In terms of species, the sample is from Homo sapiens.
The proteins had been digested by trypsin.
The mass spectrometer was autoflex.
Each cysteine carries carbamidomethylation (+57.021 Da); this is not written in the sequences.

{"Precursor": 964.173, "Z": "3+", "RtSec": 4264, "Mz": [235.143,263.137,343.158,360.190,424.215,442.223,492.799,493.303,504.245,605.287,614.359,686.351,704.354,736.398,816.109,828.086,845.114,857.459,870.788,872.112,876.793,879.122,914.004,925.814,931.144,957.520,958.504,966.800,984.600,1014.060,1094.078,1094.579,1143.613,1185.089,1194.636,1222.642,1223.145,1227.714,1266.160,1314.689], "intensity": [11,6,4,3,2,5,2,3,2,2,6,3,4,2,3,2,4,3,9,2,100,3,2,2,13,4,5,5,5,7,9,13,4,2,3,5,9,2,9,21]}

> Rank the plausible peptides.
VYPSGTVCLSILEEDKDWRPAITIK
Posterior probability: 0.99
Other contenders: nothing close

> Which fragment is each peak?
876.793: y23+++, 1314.689: y23++, 1094.579: y18++ M+1, 931.144: y24+++, 235.143: a2+, 1266.160: y22++, 1223.145: y21++ M+1, 1094.078: y18++, 1014.060: y17++, 263.137: b2+, 614.359: y10++, 958.504: precursor-NH3+++, 1222.642: y21++, 984.600: y8+, 957.520: y16++, 704.354: b7+, 343.158: internal PSGT, 1143.613: y19++, 857.459: y14++, 360.190: b3+, 686.351: b7-H2O+, 504.245: b5+, 605.287: b6+, 1227.714: y10+, 914.004: y15++, 492.799: y8++, 736.398: y12++